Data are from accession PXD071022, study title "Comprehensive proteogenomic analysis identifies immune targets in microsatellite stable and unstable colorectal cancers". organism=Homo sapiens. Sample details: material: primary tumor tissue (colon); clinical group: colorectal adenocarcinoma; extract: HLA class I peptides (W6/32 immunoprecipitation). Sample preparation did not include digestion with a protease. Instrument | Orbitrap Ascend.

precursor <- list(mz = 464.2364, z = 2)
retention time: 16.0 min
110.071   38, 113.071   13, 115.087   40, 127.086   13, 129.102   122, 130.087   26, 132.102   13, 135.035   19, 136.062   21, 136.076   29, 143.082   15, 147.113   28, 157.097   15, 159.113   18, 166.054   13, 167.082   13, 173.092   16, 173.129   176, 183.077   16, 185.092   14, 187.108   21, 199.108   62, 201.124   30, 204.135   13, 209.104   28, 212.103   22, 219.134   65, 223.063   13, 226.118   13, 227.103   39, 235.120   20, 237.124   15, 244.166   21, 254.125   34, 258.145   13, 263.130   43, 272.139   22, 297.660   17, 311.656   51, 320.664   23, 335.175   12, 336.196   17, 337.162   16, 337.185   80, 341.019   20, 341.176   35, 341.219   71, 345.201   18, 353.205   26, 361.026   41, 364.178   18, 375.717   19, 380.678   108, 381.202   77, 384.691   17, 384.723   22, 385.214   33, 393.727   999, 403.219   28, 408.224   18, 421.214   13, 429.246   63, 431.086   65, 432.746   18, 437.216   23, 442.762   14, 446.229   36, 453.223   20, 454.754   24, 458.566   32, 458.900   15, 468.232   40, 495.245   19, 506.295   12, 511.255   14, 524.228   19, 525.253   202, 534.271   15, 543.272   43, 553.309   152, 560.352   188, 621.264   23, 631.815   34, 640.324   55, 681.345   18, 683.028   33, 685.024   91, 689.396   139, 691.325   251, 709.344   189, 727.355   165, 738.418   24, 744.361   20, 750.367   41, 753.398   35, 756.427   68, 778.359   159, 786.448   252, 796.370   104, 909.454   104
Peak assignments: 110.07 (immonium H), 132.10 (y1), 201.12 (y2-18), 219.13 (y2), 254.13 (b5-18^2), 263.13 (b5^2), 311.66 (b6^2), 353.21 (a3), 381.20 (b3), 403.22 (y4), 468.23 (b4), 525.25 (b5), 681.35 (a7), 691.33 (b7-18), 709.34 (b7), 778.36 (b8-18), 796.37 (b8)
Best match: RSHSGPSSL, 0.99
Mods: none; Calculated monoisotopic mass: 926.4570 Da; Precursor error: +1.4 ppm; Matched intensity: 24%; Backbone bonds with an ion: 6 of 8; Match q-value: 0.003; Protein: Golgin subfamily A member 3 (GOLGA3, Q08378); Observed mass: 926.458 Da; Residues whose order the peaks leave open: R1-H3